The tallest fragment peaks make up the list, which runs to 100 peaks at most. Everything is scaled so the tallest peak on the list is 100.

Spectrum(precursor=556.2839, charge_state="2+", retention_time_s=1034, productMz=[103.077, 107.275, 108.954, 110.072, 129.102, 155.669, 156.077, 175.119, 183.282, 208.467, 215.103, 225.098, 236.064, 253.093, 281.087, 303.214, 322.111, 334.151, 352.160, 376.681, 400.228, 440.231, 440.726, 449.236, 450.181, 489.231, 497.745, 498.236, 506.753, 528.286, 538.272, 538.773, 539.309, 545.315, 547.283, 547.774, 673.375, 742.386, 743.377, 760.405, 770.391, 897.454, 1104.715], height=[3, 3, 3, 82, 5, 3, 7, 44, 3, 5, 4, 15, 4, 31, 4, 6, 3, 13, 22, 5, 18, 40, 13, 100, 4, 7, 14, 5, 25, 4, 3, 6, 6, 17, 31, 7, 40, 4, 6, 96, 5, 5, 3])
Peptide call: VDHSQNQKR
P(correct): 99%
PTMs: none | Matched intensity: 86% | Cleavages seen: 7 of 8 | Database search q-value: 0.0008 | Order taken from the database: N6-Q7
Peaks accounted for: 449.236 = y7++, 760.405 = y6, 110.072 = immonium H, 175.119 = y1, 440.231 = y7-H2O++, 673.375 = y5, 253.093 = internal DH, 547.283 = prec-H2O++, 506.753 = y8++, 352.160 = b3, 545.315 = y4, 225.098 = internal HS, 497.745 = y8-H2O++, 440.726 = y7-NH3++, 334.151 = b3-H2O, 547.774 = prec-NH3++, 743.377 = y6-NH3, 303.214 = y2, 897.454 = y7, 498.236 = y8-NH3++, 742.386 = y6-H2O, 215.103 = b2, 528.286 = y4-NH3

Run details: Sample organism: Homo sapiens. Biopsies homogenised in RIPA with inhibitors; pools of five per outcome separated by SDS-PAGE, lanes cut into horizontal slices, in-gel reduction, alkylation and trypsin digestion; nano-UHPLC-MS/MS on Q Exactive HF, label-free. The digest was prepared with trypsin. Measured on Q Exactive HF.